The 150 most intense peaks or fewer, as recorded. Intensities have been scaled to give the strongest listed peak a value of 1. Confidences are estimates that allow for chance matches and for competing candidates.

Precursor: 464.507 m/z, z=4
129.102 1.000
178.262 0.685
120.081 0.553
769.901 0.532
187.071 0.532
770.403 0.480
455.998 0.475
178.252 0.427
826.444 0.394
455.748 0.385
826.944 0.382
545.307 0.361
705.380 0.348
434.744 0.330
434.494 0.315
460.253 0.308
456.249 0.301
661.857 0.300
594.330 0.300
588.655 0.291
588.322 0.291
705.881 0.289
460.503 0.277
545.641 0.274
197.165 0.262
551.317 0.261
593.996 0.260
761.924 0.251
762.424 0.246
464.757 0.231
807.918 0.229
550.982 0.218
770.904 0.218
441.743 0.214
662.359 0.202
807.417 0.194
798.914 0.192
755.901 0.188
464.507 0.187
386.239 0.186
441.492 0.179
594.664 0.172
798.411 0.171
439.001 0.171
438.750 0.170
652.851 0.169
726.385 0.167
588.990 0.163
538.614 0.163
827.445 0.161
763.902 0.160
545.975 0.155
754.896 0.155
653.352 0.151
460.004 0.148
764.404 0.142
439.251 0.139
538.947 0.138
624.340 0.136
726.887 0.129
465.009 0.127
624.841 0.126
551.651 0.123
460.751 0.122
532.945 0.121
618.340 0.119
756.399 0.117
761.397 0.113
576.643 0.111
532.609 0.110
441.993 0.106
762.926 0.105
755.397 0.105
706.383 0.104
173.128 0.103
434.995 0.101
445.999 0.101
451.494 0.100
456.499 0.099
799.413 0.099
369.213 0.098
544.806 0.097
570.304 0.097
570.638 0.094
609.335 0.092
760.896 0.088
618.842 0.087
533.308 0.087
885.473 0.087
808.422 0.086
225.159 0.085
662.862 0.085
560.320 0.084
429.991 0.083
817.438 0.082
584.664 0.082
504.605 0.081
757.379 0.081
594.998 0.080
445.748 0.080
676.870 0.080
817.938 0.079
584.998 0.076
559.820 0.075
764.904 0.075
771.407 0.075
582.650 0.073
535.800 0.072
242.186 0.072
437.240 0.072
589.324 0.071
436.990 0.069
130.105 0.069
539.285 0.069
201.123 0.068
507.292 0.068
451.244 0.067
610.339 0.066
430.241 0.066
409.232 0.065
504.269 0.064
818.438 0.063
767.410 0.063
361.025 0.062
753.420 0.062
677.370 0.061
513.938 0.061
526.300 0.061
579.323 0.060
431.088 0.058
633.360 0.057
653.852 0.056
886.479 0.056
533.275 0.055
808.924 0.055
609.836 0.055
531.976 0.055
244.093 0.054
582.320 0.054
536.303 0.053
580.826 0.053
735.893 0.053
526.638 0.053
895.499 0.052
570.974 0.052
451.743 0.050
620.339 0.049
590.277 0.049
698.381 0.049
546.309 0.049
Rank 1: KLSGFSFKKNKKEAGEG [0.99]
Modified residues: none
Theoretical neutral mass: 1853.9999 Da
Backbone bonds with an ion: 11 of 16
Source protein: Myristoylated alanine-rich C-kinase substrate (MARCKS, P29966)
Residues: 165-181
Species: Homo sapiens
Peak identities:
ion	m/z
Imm-F	120.081
y2-H2O	187.071
precursor-NH3++++	460.253
y12++	661.857
b16+++ iso1	594.330
precursor-NH3++++ iso1	460.503
b15+++ iso1	551.317
b16+++	593.996
precursor++++ iso1	464.757
y15++ iso1	807.918
b15+++	550.982
y12++ iso1	662.359
y15++	807.417
y15-H2O++ iso1	798.914
y14-H2O++ iso2	755.901
precursor++++	464.507
b4	386.239
b16+++ iso2	594.664
y15-H2O++	798.411
y12-H2O++	652.851
y13-H2O++	726.385
y15+++	538.614
y14++	763.902
y14-H2O++	754.896
y12-H2O++ iso1	653.352
precursor-H2O++++	460.004
y14++ iso1	764.404
y15+++ iso1	538.947
y13-H2O++ iso1	726.887
precursor++++ iso2	465.009
b15+++ iso2	551.651
precursor-NH3++++ iso2	460.751
y11++	618.340
y14-H2O++ iso3	756.399
y14-H2O++ iso1	755.397
y15-H2O++ iso2	799.413
b4-NH3	369.213
y10++	544.806
y11-H2O++	609.335
y11++ iso1	618.842
b5	533.308
y15++ iso2	808.422
b2-NH3	225.159
y12++ iso2	662.862
b10-H2O++	560.320
b16+++ iso3	594.998
y14++ iso2	764.904
y10-H2O++	535.800
b2	242.186
y15+++ iso2	539.285
y11-H2O++ iso2	610.339
b7	767.410
b13-NH3++	753.420
y12-H2O++ iso2	653.852
y15++ iso3	808.924
y11-H2O++ iso1	609.836
b14+++	531.976
y3-H2O	244.093
y10-H2O++ iso1	536.303
b8	895.499
b6	620.339
y6	590.277

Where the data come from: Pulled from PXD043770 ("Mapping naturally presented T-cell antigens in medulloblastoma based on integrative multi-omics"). The sample under study is from Homo sapiens. The sample: material: brain tumor tissue; clinical group: medulloblastoma; extract: HLA class II immunoprecipitation (Tü39 and L243). Digestion enzyme: none used. MS instrument: Orbitrap Fusion Lumos | fragmentation: HCD.